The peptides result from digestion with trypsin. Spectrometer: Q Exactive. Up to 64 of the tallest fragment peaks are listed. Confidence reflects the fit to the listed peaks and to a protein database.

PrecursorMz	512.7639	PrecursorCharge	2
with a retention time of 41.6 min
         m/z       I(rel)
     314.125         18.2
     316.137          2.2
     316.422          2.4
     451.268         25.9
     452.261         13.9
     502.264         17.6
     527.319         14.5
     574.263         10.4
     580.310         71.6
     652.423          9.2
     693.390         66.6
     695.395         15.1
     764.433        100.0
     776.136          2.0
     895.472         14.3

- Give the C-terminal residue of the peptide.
  It is arginine (R).

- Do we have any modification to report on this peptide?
  No reportable modification.

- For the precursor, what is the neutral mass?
  That works out to 1023.513 Da: (m/z − 1.00728) × 2.

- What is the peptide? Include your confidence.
  EMALEYIR
Probability correct: 0.99

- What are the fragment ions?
  y3 = 451.268, y4 = 580.310, y5 = 693.390, y6 = 764.433, y7 = 895.472

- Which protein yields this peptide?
  Dynamin-related GTPase (CHLRE_17g724150v5, A0A2K3CQI1), residues 171 to 178.

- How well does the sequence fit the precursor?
  The calculated value is m/z 512.7602, and the resulting error is +7.1 ppm.

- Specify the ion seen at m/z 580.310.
  m/z 580.310 is y4: the last 4 residues (EYIR), charge 1+.

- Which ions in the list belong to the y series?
  y3, y4, y5, y6 and y7.